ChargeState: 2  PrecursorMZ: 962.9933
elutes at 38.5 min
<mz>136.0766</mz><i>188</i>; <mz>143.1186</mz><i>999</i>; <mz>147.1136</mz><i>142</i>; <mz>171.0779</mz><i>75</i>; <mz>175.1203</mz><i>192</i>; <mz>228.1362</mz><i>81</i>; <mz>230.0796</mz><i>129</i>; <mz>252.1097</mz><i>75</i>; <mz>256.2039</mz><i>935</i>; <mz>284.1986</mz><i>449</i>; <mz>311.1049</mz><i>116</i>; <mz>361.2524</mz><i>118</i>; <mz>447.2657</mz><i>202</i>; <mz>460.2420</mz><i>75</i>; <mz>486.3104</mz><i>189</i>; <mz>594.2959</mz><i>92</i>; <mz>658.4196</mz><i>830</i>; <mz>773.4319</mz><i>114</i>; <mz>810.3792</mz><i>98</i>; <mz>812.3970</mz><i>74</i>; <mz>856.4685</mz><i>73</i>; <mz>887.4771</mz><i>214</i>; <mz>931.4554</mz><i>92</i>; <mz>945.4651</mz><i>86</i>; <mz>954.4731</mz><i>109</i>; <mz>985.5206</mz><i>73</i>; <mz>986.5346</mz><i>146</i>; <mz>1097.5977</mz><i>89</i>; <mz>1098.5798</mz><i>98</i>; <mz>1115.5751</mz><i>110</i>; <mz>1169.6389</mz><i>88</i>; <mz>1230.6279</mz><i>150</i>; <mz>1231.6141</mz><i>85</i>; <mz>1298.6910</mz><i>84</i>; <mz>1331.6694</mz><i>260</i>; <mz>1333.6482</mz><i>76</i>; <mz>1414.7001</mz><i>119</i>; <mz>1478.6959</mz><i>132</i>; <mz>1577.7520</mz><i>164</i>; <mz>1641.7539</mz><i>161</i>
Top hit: (cam)-ILYM(ox)TDEVNDPSLTIK, 70% / another sequence or form, 30%
Fragment ions:
immonium Y 136.0766
a1 143.1186
y1 147.1136
ND internal 230.0796
a2 256.2039
b2 284.1986
YM(ox) internal 311.1049
b3 447.2657
b4 594.2959
y6 658.4196
y7 773.4319
b6 810.3792
y14-H2O²⁺ 812.3970
y8 887.4771
p-NH3²⁺ 954.4731
y9 986.5346
y10-H2O 1097.5977
y10-NH3 1098.5798
y10 1115.5751
y11 1230.6279
y12 1331.6694
y13-CH4SO 1414.7001
y13 1478.6959
y14 1641.7539

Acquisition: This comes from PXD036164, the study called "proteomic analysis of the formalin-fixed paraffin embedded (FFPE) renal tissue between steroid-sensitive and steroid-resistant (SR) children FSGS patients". This sample is of Homo sapiens origin. Sample conditions: material: kidney biopsy, formalin-fixed paraffin-embedded; clinical group: focal segmental glomerulosclerosis (children). Cleavage enzyme: trypsin. Spectra were recorded on Q Exactive HF using HCD fragmentation.